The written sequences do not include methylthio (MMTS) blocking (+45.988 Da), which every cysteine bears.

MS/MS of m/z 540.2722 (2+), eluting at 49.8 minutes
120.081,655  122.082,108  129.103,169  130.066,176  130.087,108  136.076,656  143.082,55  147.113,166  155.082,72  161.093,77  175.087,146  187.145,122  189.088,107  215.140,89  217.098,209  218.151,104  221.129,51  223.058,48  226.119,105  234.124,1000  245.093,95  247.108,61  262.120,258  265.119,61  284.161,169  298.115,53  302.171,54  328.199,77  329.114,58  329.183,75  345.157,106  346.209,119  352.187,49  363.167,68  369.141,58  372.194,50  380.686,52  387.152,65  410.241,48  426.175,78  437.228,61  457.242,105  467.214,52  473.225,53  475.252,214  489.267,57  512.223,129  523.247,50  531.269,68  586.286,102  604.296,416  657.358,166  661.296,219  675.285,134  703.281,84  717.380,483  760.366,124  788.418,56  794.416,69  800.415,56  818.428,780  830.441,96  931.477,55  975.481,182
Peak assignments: y1 = 147.113, y2 = 218.151, y3 = 346.209, y4 = 475.252, y5 = 604.296, y6 = 717.380, y7 = 818.428, b2 = 262.120, b3 = 363.167, y1-H2O = 129.103, y1-NH3 = 130.087, y3-H2O = 328.199, y3-NH3 = 329.183, y4-H2O = 457.242, y5-H2O = 586.286, y7-H2O = 800.415, b2-NH3 = 245.093, b3-H2O = 345.157, a2 = 234.124, precursor-H2O++ = 531.269, internal TL-CO = 187.145, internal TL = 215.140, internal EEQ-H2O = 369.141, internal EEQ = 387.152, internal TLEE = 473.225, F immonium = 120.081
Top candidate: NFTLEEQAK
P(correct): 99%
PTMs: none

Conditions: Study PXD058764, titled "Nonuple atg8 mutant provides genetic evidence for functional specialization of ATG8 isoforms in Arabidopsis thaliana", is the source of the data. The sample was prepared from Arabidopsis thaliana. Protease: trypsin. The instrument in this experiment was Orbitrap Exploris 480; ions were fragmented by HCD.